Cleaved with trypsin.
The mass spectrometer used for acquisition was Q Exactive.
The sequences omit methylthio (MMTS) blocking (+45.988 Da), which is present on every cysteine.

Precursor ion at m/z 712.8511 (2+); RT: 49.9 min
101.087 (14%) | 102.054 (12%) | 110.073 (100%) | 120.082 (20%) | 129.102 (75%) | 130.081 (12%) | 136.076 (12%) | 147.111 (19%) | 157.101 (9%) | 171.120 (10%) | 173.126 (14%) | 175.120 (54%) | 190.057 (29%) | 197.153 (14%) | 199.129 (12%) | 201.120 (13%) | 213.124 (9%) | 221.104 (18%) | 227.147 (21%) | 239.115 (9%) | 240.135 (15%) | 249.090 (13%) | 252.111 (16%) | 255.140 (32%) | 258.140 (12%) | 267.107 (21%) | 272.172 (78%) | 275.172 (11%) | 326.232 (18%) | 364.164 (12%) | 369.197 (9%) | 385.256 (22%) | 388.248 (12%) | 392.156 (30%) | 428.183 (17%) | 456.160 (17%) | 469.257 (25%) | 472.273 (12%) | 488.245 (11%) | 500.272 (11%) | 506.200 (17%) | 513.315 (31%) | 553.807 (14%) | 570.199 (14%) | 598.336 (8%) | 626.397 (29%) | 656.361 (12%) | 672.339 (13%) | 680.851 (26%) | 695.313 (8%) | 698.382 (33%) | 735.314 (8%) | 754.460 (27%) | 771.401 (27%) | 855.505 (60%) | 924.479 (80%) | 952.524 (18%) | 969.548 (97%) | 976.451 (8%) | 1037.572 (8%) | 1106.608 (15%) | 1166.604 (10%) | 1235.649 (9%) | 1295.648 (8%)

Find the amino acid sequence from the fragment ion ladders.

Neutral precursor mass: 1423.688 Da, from m/z 712.8511 at charge 2+.

y-ion series, C-terminus onward, starting at 19.018 (water plus a proton):
y1 175.120: +156.102 = R
y2 272.172: +97.052 = P
y3 385.256: +113.084 = L/I
y4 513.315: +128.059 = Q
y5 626.397: +113.082 = L/I
y6 754.460: +128.063 = Q
y7 855.505: +101.045 = T
y8 969.548: +114.043 = N
y9 1106.608: +137.060 = H
y10 1235.649: +129.041 = E
The whole peptide (MH+) lies 189.05 above the last y ion, matching M(+15.99) with the terminal +42.01

In the b series, reading runs from the N-terminus and begins at a proton (1.007):
b? 456.160: +455.153 = a stretch that the mass alone does not identify
b? 570.199: +114.039 = N

It matches [Acetyl]-M[Oxidation]EHNTQIQIPR, which is 1423.688 Da by calculation. The steps do not tell L from I, so the letters chosen there are not shown by the ladders.

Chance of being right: 99%
Ions assigned:
175.120: y1
272.172: y2
385.256: y3
513.315: y4
626.397: y5
754.460: y6
855.505: y7
969.548: y8
1106.608: y9
553.807: y9^2
1235.649: y10
456.160: b3
570.199: b4
952.524: y8-NH3
392.156: b3-CH4SO
506.200: b4-CH4SO
976.451: b8-CH4SO
680.851: parent-CH4SO^2
239.115: internal-EH-CO
252.111: internal-HN
267.107: internal-EH
102.054: E immonium
110.073: H immonium